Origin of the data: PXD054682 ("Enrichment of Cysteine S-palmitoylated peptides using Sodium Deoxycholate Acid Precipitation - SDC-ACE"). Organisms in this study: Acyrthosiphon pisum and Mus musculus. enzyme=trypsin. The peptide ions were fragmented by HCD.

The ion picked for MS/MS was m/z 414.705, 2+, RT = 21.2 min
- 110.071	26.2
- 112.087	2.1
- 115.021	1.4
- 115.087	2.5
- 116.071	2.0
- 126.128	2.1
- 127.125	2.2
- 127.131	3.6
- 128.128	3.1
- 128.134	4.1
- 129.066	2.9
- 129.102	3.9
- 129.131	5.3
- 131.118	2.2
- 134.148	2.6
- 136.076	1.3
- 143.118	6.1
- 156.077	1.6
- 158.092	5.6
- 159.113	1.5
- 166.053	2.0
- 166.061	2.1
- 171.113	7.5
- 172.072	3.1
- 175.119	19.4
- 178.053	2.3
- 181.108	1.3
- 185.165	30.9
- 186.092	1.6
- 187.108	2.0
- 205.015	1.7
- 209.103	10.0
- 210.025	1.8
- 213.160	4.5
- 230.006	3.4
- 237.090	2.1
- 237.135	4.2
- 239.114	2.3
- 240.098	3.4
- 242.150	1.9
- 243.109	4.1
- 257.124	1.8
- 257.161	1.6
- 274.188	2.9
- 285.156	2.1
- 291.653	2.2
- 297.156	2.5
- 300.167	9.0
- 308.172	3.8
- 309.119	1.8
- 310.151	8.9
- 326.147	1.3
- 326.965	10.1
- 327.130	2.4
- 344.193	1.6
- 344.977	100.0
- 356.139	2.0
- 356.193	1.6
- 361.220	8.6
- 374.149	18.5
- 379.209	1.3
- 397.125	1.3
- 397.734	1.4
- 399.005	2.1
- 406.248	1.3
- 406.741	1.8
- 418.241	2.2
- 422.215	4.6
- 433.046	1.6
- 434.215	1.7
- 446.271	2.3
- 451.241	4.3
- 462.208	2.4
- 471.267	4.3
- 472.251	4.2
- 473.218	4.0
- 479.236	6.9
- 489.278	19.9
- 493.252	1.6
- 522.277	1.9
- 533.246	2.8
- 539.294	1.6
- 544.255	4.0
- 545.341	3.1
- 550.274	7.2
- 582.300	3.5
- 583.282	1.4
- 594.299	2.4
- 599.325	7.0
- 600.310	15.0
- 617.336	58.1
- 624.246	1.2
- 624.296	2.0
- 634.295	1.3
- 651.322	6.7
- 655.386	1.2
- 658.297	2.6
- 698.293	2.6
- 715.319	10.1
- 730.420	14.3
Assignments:
mz,ion
110.07,H immonium
143.12,a(2)
166.05,y(1)
171.11,b(2)
237.09,y(2)
257.16,a(3)
285.16,b(3)
310.15,y(3)-CH4SO
356.14,y(3)-H2O
356.19,b(4)
374.15,y(3)
473.22,y(4)
544.26,y(5)
594.30,y(6)-CH4SO
651.32,y(7)-CH4SO
658.30,y(6)
698.29,y(7)-NH3
715.32,y(7)
Proposed sequence: LGNAVHAM[Oxidation] - fairly high
Modifications: oxidation on M8; Elemental formula: C34H57N11O11S; Monoisotopic mass: 827.3960 Da; Explained intensity: 19%; Bond coverage: 7 of 7; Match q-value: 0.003; Species: Mus musculus; Neutral mass: 827.395 Da; Peptide ends: one end was not made by the enzyme